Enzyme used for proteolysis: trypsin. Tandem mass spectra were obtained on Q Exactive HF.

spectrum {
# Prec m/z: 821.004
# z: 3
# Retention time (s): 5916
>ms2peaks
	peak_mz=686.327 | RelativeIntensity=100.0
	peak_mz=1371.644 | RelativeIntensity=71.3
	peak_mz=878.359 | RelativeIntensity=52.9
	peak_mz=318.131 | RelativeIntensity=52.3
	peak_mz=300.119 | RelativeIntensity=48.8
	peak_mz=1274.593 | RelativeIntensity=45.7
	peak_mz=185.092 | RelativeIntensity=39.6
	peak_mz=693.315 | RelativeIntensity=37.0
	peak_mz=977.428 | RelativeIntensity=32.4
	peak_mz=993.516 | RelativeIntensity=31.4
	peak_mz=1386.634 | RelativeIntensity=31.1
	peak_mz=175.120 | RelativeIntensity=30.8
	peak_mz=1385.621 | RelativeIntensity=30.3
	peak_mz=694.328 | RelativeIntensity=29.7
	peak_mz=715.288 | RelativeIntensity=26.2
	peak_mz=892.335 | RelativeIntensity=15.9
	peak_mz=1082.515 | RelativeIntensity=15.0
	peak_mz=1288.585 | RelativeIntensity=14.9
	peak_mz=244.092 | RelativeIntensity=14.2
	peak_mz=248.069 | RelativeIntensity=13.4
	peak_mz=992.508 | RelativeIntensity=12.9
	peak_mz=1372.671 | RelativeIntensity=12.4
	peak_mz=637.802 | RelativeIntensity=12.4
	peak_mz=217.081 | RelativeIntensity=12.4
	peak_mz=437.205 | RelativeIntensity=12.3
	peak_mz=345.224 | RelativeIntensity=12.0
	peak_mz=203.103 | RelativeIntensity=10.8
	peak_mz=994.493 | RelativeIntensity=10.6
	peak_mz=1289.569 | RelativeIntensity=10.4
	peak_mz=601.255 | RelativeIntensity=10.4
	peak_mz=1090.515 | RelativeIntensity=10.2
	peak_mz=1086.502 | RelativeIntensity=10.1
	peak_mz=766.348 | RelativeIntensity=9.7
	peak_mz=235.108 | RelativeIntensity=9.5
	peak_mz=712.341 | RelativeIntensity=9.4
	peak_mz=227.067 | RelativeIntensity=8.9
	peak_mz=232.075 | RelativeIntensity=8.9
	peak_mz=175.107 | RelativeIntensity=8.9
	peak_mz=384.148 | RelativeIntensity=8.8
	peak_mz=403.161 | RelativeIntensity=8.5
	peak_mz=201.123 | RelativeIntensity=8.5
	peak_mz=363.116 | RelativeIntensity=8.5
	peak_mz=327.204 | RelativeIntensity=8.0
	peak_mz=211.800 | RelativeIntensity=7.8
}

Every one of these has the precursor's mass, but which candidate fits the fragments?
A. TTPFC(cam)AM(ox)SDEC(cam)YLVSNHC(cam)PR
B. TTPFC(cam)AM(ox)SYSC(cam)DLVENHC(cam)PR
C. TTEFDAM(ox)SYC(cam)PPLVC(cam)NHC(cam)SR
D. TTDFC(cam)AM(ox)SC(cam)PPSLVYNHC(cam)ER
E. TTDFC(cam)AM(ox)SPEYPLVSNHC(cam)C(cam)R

TTDFC(cam)AM(ox)SC(cam)PPSLVYNHC(cam)ER, option D. Matched b and y ions per candidate: 2 for A, 2 for B, 2 for C, 13 for D and 4 for E.

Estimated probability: 99%
Fragment assignments: a2 (175.107); y1 (175.120); b2-H2O (185.092); internal-SL (201.123); b2 (203.103); internal-TD (217.081); internal-C(cam)A (232.075); internal-SC(cam) (248.069); b3-H2O (300.119); b3 (318.131); y4 (601.255); y10²⁺ (637.802); y11²⁺ (686.327); y5 (715.288); y12²⁺ (766.348); y6 (878.359); y7 (977.428); y8 (1090.515); y10 (1274.593); y11 (1371.644)